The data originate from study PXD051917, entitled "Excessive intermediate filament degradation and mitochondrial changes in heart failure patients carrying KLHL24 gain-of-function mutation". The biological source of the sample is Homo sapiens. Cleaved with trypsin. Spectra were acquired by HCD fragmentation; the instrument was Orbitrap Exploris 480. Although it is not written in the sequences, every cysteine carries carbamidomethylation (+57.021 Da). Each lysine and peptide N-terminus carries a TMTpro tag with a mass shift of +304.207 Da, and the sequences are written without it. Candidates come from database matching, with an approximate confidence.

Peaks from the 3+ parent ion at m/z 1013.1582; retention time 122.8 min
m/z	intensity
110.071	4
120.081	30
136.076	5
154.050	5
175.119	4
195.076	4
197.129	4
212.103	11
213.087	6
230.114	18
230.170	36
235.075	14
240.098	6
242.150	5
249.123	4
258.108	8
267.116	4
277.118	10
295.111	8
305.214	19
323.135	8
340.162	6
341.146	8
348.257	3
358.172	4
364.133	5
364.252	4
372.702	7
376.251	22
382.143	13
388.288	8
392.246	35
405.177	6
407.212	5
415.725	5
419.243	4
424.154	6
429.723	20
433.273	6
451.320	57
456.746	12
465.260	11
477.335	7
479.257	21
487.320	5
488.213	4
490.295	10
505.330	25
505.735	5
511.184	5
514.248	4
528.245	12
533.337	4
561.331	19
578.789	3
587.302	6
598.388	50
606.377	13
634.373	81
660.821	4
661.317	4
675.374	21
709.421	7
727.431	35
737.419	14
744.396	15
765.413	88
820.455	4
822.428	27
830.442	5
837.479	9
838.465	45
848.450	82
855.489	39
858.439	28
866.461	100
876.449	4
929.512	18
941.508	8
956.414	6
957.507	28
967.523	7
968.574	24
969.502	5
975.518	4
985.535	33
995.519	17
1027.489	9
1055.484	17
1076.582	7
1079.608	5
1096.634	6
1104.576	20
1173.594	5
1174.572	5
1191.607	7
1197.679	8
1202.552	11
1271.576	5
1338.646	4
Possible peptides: {"AGGANS(+79.97)NVFSM(+15.99)FEQTQIQEFK": 0.99}
PTMs: phosphorylation on S6 and oxidation on M11
Formula: C118[13C]14H204N29[15N]4O44PS
Monoisotopic mass: 3036.4549 Da
Cleavages seen: 15 of 20
From protein: Myosin regulatory light chain 2, ventricular/cardiac muscle isoform (MYL2, P10916)
Protein positions: 10-30
Taxon: Homo sapiens
Measured neutral mass: 3036.453 Da
Peak annotations:
120.081  imm(F)
305.214  cleaved tag
340.162  int. QTQ-H2O
348.257  a1
358.172  int. QTQ
364.133  int. FSM(+15.99)-H2O
376.251  b1
382.143  int. FSM(+15.99)
405.177  int. FEQ
419.243  y4-H2O²⁺
424.154  int. M(+15.99)FE
433.273  b2
451.320  y1
490.295  b3
511.184  int. SM(+15.99)FE
533.337  a4
561.331  b4
598.388  y2
675.374  b5
709.421  y3-H2O
727.431  y3
744.396  b6-H3PO4
837.479  y4-H2O
838.465  y4-NH3
855.489  y4
858.439  b7-H3PO4
956.414  b7
957.507  b8-H3PO4
968.574  y5
1027.489  a8
1055.484  b8
1079.608  y6-NH3
1096.634  y6
1104.576  b9-H3PO4
1191.607  b10-H3PO4
1197.679  y7
1202.552  b9
1271.576  b10-H2O
1338.646  b11-H3PO4